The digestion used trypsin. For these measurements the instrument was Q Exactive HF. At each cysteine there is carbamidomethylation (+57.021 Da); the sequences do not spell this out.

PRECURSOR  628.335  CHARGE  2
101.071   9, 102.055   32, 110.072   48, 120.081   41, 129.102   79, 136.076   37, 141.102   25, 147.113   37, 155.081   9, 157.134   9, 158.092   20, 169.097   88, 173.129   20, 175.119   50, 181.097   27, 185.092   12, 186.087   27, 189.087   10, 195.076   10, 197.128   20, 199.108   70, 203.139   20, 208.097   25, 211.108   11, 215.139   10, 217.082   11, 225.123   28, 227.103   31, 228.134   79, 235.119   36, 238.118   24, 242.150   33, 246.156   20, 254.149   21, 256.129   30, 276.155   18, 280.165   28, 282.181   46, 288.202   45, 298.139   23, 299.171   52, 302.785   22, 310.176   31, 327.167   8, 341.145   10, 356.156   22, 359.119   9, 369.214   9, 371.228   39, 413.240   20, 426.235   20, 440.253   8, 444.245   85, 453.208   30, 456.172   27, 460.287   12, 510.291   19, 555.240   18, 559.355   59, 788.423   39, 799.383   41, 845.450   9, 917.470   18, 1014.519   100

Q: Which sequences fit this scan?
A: IQPENDVITAR
Confidence: very high
Could also be: none close

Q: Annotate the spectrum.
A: {"175.119": "y(1) +R", "246.156": "y(2) +A", "460.287": "y(4) +IT", "559.355": "y(5) +V", "788.423": "y(7) +ND", "917.470": "y(8) +E", "1014.519": "y(9) +P", "242.150": "b(2) +IQ", "158.092": "y(1)-NH3", "225.123": "b(2)-NH3", "101.071": "imm Q", "102.055": "imm E"}

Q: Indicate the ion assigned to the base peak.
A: At m/z 1014.519: y(9), corresponding to the last 9 residues (PENDVITAR), charge 1+.

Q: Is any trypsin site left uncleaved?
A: Zero.

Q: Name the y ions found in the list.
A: y1, y2, y4, y5, y7, y8 and y9.

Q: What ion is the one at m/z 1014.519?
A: m/z 1014.519 is identified as y(9), representing the last 9 residues (PENDVITAR), charge 1+.